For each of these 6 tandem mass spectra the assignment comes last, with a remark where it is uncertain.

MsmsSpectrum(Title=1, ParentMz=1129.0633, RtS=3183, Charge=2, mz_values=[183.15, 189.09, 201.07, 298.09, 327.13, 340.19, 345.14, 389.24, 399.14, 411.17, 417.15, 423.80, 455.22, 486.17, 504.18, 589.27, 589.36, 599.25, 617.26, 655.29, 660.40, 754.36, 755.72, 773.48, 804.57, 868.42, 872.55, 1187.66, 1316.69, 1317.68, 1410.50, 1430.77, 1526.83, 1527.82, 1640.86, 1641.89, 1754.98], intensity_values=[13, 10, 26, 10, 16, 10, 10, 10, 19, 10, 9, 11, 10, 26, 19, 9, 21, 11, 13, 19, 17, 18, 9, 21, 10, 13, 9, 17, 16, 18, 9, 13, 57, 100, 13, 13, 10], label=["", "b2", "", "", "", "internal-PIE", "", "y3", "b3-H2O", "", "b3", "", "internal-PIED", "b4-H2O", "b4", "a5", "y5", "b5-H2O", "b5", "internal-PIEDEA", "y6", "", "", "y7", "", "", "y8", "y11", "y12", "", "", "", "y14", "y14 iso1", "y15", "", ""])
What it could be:
1. STC[+125.0477]SLNPIEDEAVIASLLEK (confidence 90%)
Organism: Homo sapiens
Precursor neutral mass: 2256.112 Da

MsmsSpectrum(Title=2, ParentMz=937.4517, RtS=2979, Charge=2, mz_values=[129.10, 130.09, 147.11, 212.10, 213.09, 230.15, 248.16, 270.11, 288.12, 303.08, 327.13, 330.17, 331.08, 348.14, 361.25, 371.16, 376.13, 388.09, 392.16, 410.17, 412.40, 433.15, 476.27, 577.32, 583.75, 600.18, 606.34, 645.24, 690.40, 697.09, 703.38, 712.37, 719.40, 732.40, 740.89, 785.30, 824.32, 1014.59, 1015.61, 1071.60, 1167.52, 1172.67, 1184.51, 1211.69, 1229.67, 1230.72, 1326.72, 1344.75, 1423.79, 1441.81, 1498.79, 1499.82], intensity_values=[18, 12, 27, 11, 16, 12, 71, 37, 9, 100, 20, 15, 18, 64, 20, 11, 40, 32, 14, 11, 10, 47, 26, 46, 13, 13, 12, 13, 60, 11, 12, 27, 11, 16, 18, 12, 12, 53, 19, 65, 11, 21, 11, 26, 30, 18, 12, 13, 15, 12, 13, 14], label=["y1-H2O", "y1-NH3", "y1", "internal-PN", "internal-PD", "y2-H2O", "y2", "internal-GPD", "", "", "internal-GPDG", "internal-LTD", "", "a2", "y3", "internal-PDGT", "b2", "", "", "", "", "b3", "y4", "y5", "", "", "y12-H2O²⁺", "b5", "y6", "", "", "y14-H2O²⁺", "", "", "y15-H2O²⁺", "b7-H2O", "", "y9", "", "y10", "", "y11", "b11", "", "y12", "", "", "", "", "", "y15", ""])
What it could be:
1. C[+125.0477]FGPDGTGPNILTDITK (confidence 90%)
Organism: Homo sapiens
Precursor neutral mass: 1872.889 Da

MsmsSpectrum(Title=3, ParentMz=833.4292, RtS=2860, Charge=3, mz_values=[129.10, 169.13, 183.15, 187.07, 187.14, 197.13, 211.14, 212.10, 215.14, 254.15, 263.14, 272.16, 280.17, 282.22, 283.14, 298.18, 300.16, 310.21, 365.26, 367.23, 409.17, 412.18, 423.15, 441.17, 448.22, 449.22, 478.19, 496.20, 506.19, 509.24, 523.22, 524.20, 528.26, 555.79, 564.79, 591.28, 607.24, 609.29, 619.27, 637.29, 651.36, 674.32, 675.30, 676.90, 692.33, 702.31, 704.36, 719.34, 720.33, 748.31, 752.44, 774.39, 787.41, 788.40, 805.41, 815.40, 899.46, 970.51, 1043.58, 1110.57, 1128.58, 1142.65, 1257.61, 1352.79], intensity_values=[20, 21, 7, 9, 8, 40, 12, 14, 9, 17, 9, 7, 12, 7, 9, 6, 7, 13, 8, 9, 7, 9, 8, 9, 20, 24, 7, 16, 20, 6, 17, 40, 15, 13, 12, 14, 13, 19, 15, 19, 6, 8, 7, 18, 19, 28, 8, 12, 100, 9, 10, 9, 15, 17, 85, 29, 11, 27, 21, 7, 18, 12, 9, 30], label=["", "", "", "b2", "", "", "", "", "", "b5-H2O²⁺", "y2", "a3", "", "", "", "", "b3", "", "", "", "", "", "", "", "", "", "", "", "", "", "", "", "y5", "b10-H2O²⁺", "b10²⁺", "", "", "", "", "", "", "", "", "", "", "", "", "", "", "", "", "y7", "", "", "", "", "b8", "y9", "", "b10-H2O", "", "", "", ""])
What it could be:
1. DAIKPNLM(+15.99)QTLEGTPVFVHAGPF (confidence 90%)
Precursor neutral mass: 2497.266 Da
Specificity: one end was not made by the enzyme

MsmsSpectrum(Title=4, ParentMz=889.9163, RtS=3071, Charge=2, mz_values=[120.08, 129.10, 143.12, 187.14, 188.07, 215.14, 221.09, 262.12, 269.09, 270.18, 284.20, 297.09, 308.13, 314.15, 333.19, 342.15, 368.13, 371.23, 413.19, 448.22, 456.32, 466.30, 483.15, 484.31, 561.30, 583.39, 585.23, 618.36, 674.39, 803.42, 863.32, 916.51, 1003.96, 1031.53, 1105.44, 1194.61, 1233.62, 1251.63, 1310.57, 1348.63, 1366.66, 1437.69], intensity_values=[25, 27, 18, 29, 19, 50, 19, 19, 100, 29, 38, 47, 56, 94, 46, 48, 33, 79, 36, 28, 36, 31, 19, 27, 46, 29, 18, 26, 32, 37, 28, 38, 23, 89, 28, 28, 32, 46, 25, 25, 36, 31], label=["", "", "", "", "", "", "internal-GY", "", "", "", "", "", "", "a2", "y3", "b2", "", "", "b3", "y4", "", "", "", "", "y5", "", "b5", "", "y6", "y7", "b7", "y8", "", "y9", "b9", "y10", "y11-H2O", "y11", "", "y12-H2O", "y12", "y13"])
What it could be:
1. C[+125.0477]LADGYDLEILDGTR (confidence 90%)
Organism: Homo sapiens
Precursor neutral mass: 1777.818 Da

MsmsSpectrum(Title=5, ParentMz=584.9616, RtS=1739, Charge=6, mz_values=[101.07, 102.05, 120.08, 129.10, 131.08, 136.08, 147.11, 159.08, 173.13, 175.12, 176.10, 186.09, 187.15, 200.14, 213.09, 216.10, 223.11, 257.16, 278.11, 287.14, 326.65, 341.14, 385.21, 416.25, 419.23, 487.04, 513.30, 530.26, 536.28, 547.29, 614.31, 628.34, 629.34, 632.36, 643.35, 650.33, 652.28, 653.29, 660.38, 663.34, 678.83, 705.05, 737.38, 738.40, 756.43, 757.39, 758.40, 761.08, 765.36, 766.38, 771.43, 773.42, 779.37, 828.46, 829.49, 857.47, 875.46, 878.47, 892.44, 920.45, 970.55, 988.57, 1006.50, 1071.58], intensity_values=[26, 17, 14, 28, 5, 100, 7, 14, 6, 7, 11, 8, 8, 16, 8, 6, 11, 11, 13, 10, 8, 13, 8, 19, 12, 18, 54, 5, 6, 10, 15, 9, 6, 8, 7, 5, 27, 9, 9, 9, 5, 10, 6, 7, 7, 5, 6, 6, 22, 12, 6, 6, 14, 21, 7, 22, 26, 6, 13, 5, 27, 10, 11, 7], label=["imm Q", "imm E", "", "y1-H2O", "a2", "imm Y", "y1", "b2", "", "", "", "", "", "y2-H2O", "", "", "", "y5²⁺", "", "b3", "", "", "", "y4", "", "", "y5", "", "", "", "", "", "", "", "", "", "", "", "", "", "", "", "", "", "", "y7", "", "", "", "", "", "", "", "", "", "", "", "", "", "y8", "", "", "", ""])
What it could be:
1. TGQPM(+15.99)IHIYLDKETGKPKGDATVSYEDPPTAK selected as M+1 (confidence 55%)
Precursor neutral mass: 3503.726 Da (M+1 peak)

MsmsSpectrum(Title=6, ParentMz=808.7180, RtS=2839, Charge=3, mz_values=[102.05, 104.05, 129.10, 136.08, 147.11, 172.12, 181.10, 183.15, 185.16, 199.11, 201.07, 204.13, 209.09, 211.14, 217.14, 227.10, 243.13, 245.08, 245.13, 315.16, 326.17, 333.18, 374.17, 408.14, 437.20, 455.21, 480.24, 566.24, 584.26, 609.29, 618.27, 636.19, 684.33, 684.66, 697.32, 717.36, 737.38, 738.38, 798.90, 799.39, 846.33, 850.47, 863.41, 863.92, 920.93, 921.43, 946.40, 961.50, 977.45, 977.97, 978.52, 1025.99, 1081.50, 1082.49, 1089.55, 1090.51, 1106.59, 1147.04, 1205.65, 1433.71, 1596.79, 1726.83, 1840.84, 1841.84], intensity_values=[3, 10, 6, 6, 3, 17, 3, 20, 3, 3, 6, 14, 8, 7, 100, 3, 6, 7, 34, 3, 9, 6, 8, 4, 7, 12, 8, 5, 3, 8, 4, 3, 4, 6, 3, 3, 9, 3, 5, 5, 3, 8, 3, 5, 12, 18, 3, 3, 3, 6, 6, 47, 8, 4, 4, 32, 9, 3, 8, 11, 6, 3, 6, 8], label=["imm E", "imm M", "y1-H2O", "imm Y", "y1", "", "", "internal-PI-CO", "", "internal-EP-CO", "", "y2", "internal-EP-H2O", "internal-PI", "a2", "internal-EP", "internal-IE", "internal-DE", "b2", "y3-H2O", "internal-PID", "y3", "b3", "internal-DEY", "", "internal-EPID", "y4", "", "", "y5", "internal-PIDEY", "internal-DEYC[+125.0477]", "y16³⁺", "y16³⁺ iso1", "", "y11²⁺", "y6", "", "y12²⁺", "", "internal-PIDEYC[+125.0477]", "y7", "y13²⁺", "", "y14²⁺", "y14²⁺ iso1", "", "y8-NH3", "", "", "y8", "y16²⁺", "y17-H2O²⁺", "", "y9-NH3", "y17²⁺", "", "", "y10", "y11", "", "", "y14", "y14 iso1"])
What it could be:
1. MIEPIDEYC[+125.0477]VQQLKEFEGK (confidence 90%)
Organism: Homo sapiens
Precursor neutral mass: 2423.132 Da

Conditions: Sample organism: Homo sapiens. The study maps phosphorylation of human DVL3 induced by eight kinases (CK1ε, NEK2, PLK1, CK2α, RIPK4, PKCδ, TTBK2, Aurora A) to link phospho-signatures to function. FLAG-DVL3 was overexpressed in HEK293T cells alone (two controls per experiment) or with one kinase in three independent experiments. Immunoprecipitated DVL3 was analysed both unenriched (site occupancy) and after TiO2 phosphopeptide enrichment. The enzyme used for digestion was trypsin. Setup: LTQ Orbitrap Elite, HCD.